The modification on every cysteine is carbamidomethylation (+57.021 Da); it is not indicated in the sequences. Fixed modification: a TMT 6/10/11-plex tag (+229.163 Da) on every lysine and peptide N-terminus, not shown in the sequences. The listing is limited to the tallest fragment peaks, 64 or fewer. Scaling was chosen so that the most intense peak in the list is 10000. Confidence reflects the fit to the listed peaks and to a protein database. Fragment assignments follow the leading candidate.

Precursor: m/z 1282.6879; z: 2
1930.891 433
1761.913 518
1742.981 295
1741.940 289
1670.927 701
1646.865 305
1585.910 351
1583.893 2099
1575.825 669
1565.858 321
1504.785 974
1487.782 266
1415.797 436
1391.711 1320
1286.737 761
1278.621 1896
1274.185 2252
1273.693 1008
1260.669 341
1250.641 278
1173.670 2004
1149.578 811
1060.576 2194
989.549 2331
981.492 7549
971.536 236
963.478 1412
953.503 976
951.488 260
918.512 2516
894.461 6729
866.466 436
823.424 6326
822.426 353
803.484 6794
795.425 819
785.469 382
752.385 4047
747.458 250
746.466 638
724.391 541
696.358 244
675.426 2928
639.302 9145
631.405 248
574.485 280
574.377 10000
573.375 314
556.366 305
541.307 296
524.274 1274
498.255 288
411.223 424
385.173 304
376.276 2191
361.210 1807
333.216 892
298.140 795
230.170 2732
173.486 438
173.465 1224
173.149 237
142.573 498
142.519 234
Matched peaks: [(574.377, "y_3"), (639.302, "b_3"), (981.492, "b_7"), (803.484, "y_6"), (894.461, "b_6"), (823.424, "b_5"), (752.385, "b_4"), (675.426, "y_4"), (230.170, "cleaved tag"), (918.512, "y_7"), (989.549, "y_8"), (1274.185, "precursor-17^2+"), (1060.576, "y_9"), (376.276, "y_1"), (1583.893, "y_14"), (1173.670, "y_10"), (1278.621, "b_10"), (361.210, "b_1"), (963.478, "b_7-18"), (1391.711, "b_11"), (524.274, "b_2"), (1273.693, "precursor-18^2+"), (953.503, "a_7"), (1504.785, "b_12"), (333.216, "a_1"), (795.425, "a_5"), (1149.578, "b_9"), (298.140, "internal-PAE"), (1670.927, "y_15"), (1575.825, "b_13"), (746.466, "y_5"), (724.391, "a_4"), (1761.913, "b_15"), (1415.797, "y_12"), (866.466, "a_6"), (411.223, "internal-PAEI"), (785.469, "y_6-18"), (1565.858, "y_14-18"), (556.366, "y_3-18"), (1646.865, "b_14"), (385.173, "internal-SPAE"), (1741.940, "y_16"), (971.536, "y_8-18")]
Candidates:
1. MYDLAASPAEILAADGATPTK (confident)
Theoretical neutral mass: 2563.3609 Da | Intensity explained: 92% | Bonds covered: 18 of 20 | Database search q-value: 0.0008 | Measured neutral mass: 2563.361 Da | Order not shown by the fragments: P8-A9, P19-T20

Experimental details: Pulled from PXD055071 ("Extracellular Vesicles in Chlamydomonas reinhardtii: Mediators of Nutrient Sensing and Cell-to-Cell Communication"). The sample analysed here came from Chlamydomonas reinhardtii. Sample conditions: material: extracellular vesicles from culture medium. Digestion of the proteins employed trypsin. MS instrument: Orbitrap Fusion | fragmentation: HCD.